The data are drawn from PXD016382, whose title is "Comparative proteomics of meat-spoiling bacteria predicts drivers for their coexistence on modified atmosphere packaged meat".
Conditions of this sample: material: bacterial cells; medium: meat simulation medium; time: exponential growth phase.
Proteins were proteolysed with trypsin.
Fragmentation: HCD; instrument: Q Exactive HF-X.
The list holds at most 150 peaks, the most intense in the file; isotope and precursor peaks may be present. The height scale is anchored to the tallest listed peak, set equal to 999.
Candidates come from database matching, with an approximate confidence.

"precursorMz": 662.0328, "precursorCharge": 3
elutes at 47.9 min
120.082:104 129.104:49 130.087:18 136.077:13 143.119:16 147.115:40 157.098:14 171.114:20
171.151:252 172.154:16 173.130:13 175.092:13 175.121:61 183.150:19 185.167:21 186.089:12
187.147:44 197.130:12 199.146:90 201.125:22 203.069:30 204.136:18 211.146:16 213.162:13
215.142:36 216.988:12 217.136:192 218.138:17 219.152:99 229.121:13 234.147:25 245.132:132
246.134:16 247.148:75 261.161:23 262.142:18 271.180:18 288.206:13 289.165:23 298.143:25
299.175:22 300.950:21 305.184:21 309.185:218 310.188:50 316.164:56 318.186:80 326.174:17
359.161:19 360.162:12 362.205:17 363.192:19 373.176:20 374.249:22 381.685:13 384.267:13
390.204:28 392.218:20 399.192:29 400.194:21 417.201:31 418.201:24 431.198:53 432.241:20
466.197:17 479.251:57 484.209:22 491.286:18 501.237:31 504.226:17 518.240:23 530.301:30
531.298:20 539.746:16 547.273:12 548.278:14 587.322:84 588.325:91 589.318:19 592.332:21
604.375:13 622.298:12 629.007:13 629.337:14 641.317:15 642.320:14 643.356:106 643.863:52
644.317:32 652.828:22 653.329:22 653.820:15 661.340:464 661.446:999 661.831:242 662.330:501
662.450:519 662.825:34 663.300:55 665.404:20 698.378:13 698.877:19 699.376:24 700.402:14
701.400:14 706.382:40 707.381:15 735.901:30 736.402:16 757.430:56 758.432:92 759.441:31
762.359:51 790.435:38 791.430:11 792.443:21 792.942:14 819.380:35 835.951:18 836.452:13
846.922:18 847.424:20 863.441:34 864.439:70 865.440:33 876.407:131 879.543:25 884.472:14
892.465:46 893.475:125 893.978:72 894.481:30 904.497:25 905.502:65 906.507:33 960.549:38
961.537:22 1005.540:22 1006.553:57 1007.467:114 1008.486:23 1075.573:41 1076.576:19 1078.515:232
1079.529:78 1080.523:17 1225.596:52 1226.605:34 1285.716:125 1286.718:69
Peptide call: VVN[Deamidated]SLGQPIDGLGEIKTDK
P(correct): 98%
Modified residues: deamidation on N3
Elemental formula: C86H146N22O31
Share of listed intensity explained: 18%
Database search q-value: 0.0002
Measured neutral mass: 1983.077 Da
Order not shown by the fragments: G6-Q7, P8-I9, G11-L12, G13-E14
Peak identities:
a2+	171.151
y12+	1285.716
y17++	893.475
y12++	643.356
b2+	199.146
y17++ isotope	893.978
y12+ isotope	1286.718
y12++ isotope	643.863
y1-H2O+	129.104
y10+	1075.573
y1+	147.115
y7+	790.435
y9+	960.549
y14++	735.901
y17++ 2nd isotope	894.481
b7+	699.376
int. LGQ	299.175
y15++	792.443
int. N[Deamidated]SLG	373.176
y13-NH3++	698.877
y10+ isotope	1076.576
y3+	363.192
y2+	262.142
y4+	491.286
y1-NH3+	130.087
y16++	835.951
int. PID	326.174
a2+ isotope	172.154
y14++ isotope	736.402
y17-H2O++	884.472
y15++ isotope	792.942
y18+++ isotope	629.337
y5+	604.375
y13-H2O++	698.378
y16++ isotope	836.452
y18+++	629.007